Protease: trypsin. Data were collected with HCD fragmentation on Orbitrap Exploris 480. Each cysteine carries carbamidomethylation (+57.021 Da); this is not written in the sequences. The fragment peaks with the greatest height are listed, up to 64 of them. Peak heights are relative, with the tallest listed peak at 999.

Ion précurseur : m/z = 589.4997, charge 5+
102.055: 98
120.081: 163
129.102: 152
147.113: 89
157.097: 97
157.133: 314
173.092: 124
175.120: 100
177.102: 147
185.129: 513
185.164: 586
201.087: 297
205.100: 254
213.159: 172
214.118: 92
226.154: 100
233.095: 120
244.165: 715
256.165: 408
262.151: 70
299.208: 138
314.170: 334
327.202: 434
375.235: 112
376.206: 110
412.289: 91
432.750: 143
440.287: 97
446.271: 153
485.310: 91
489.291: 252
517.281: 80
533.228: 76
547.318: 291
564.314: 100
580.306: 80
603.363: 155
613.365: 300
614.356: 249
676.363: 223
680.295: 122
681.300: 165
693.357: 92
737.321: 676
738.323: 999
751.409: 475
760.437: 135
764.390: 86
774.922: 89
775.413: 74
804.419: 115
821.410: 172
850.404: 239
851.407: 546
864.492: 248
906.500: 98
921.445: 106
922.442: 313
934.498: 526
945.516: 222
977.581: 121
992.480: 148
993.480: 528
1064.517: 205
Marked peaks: y1 +R at 175.120 | y2 +S at 262.151 | y3 +I at 375.235 | y4 +A at 446.271 | y5 +T at 547.318 | y6 +E at 676.363 | y8 +GA at 804.419 | b2 +VI at 213.159 | a2 at 185.164 | imm(E) at 102.055 | imm(F) at 120.081
Call: VIGFTGASHSYPAHADKLTDAGAETAISR 90%
Mods: none
Matched intensity: 14%
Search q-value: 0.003
Observed mass: 2942.462 Da
Order not shown by the fragments: V1-I2, G3-A21, G22-A23
Probably mixed in: IAAALGFDENR (2+), giving b2 at 185.129 | b3 at 256.165 | b4 at 327.202 | b5 at 440.287 | y4 at 533.228 | y5 at 680.295 | y6 at 737.321 | y7 at 850.404 | y8 at 921.445 | y9 at 992.480